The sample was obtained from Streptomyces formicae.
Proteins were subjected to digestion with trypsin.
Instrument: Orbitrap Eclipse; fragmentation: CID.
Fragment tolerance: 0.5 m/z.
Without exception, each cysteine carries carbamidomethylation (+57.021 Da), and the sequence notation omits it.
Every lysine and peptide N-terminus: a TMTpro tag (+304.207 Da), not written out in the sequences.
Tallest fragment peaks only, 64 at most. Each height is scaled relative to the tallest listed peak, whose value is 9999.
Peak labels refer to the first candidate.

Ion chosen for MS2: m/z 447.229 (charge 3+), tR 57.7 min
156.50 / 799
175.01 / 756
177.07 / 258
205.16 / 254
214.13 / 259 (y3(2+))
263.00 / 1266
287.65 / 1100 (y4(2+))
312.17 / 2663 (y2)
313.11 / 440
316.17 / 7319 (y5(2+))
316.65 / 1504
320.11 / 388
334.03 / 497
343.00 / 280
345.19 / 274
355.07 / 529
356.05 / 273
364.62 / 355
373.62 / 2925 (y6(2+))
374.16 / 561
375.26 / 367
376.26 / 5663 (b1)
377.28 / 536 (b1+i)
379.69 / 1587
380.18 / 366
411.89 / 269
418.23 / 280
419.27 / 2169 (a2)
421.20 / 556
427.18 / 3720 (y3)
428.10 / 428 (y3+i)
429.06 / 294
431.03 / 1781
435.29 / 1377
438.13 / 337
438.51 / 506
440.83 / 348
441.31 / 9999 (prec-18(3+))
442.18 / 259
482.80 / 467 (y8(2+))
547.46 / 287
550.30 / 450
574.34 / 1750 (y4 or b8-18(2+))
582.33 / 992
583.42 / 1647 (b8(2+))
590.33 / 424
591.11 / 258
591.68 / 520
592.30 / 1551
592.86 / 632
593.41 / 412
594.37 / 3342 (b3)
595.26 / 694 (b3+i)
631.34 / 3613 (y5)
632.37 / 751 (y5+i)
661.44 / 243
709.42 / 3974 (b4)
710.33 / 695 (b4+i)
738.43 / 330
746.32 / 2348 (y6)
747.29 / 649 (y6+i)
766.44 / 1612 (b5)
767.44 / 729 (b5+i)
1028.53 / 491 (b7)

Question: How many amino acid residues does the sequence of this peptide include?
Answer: 9 residues long.

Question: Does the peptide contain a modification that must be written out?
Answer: Modifications to report: none.

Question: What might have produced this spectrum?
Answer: AAFDGFDHR (prob. 0.99)

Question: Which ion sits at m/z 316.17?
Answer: The peak at m/z 316.17 is assigned to y5(2+), which represents the last 5 residues (GFDHR), charge 2+.

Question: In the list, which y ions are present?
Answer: y2, y3, y4, y5, y6 and y8.

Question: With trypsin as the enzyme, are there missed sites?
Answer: Zero.